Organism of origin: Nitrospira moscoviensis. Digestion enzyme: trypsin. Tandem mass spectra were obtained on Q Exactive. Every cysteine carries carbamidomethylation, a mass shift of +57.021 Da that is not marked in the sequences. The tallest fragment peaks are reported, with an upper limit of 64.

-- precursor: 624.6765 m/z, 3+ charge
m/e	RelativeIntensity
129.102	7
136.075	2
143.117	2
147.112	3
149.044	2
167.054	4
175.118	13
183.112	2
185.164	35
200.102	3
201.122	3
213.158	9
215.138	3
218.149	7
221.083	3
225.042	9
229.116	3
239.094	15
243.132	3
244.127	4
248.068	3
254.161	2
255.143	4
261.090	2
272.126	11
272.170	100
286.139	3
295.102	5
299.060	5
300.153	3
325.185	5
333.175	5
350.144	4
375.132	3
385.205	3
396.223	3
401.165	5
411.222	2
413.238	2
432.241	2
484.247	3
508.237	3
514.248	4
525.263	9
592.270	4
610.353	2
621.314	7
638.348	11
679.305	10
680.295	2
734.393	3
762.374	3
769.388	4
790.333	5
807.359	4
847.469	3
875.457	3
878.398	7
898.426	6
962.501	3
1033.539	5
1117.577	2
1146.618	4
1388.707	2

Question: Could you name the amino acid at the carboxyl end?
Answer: That is arginine (R).

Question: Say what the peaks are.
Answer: 175.118 (y1); 185.164 (a2); 201.122 (int(VE-CO)); 213.158 (b2); 215.138 (int(EL-CO)); 229.116 (int(VE)); 243.132 (int(EL)); 254.161 (y2-H2O); 255.143 (y2-NH3); 272.170 (y2); 286.139 (int(GVE)); 300.153 (int(LAD)); 350.144 (int(HPD)); 385.205 (b4); 401.165 (int(DGVE)); 413.238 (int(LLAD)); 484.247 (y4); 621.314 (y5); 734.393 (y6); 847.469 (y7); 962.501 (y8); 1033.539 (y9); 1146.618 (y10)

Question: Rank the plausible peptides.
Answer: LVDGVELLADILHPDPR 99%
Probably co-isolated: NPLAELMEVAQSCVDAK (3+, m/z 625.64): 147.112 (y1); 218.149 (y2); 325.185 (b3); 333.175 (y3); 396.223 (b4); 432.241 (y4); 525.263 (b5); 592.270 (y5); 638.348 (b6); 679.305 (y6); 769.388 (b7); 807.359 (y7); 878.398 (y8); 898.426 (b8)